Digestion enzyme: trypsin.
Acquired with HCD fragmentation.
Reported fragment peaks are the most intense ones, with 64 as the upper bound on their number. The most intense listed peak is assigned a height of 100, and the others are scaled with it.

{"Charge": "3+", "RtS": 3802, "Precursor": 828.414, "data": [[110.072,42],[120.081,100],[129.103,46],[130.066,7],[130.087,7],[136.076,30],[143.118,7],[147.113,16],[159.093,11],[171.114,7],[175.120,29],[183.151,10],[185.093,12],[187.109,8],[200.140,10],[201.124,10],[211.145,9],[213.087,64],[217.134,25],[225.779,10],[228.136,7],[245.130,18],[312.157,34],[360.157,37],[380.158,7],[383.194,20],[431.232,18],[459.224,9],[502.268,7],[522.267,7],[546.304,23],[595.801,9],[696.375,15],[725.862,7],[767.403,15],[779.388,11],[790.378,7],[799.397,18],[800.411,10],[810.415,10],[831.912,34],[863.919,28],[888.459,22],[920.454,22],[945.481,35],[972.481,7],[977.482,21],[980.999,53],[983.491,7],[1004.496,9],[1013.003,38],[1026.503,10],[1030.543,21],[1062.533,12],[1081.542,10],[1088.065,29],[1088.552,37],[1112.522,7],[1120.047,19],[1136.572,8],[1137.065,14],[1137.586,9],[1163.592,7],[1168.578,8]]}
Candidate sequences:
* FPDVANLEFLM[Oxidation]FPREDQVSGR | 90%
Mods: oxidation on M11
Molecular formula: C111H167N29O34S
Calculated monoisotopic mass: 2482.1951 Da
Share of listed intensity explained: 57%
Bond coverage: 14 of 20
Observed mass: 2482.220 Da
Fragment assignments: imm. F (120.081) | y_1 (175.120) | a_2 (217.134) | b_2 (245.130) | int(PDV) (312.157) | b_3 (360.157) | int(PDVA) (383.194) | a_4 (431.232) | b_4 (459.224) | y_9^2+ (522.267) | y_5 (546.304) | y_10^2+ (595.801) | y_12^2+ (725.862) | y_20^3+ (779.388) | y_7 (790.378) | y_13^2+ (799.397) | y_14^2+ (863.919) | y_15-CH4SO^2+ (888.459) | y_15^2+ (920.454) | y_16-CH4SO^2+ (945.481) | y_16^2+ (977.482) | y_17-CH4SO^2+ (980.999) | y_17-NH3^2+ (1004.496) | y_17^2+ (1013.003) | y_9-NH3 (1026.503) | y_18-CH4SO^2+ (1030.543) | y_18^2+ (1062.533) | y_19^2+ (1120.047) | y_20-CH4SO^2+ (1136.572) | y_20-CH4SO^2+ iso1 (1137.065) | y_20^2+ (1168.578)